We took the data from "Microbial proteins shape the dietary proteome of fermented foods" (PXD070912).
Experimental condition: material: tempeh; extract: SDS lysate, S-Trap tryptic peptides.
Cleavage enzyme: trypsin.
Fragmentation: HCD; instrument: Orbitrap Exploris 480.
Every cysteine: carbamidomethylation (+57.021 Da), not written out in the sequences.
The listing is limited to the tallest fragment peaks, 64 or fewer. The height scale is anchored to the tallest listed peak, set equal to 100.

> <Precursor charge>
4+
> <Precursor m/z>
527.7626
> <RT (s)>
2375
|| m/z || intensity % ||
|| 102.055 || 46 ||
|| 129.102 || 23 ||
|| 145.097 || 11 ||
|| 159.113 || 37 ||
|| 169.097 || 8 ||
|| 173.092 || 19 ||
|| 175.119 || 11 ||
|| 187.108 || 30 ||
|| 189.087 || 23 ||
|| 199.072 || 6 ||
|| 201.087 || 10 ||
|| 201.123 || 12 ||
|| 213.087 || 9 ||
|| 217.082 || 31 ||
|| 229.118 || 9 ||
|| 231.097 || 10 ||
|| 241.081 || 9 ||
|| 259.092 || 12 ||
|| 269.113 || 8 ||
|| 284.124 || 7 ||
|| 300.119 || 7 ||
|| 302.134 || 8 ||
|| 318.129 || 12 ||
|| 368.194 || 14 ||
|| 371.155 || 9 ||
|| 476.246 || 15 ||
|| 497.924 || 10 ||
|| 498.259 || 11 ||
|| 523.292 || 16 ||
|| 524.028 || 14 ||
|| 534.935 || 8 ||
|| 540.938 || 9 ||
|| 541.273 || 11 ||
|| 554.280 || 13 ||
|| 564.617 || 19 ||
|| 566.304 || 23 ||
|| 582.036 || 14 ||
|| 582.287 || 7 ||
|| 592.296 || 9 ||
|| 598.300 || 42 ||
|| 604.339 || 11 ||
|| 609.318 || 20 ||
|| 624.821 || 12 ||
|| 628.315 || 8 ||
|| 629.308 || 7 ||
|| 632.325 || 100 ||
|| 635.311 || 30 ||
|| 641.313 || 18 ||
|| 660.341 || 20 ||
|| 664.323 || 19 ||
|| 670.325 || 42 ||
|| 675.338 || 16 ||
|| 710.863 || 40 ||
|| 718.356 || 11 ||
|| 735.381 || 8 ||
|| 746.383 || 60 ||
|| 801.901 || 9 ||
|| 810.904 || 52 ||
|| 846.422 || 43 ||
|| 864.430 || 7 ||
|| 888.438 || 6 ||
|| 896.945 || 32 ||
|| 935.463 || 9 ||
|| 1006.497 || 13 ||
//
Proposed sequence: VSETAEATANKAAEMKEATR - almost certain
Modified residues: none
Monoisotopic mass: 2107.0215 Da
Mass error: -0.1 ppm
Cleavages seen: 16 of 19
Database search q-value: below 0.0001
Measured neutral mass: 2107.021 Da
Peak assignments:
y1 175.12
y4 476.25
y5 604.34
y6 735.38
y6^2 368.19
y7 864.43
y8 935.46
y9 1006.50
y11^2 624.82
y12^2 660.34
y13^2 710.86
y14^2 746.38
y14^3 497.92
y15^2 810.90
y15^3 540.94
y16^2 846.42
y16^3 564.62
y17^2 896.95
y17^3 598.30
y18^3 641.31
y19^3 670.33
b2 187.11
y6-17 718.36
y15-18^2 801.90
y17-17^2 888.44
b2-18 169.10
a2 159.11
TA-28 internal 145.10
TA internal 173.09
SE-28 internal 189.09
SE-18 internal 199.07
AE internal 201.09
ET-18 internal 213.09
SE internal 217.08
ET internal 231.10
ETA-18 internal 284.12
SET-18 internal 300.12
ETA internal 302.13
SET internal 318.13
imm. E 102.06
y14^3 iso1 498.26
y15^3 iso1 541.27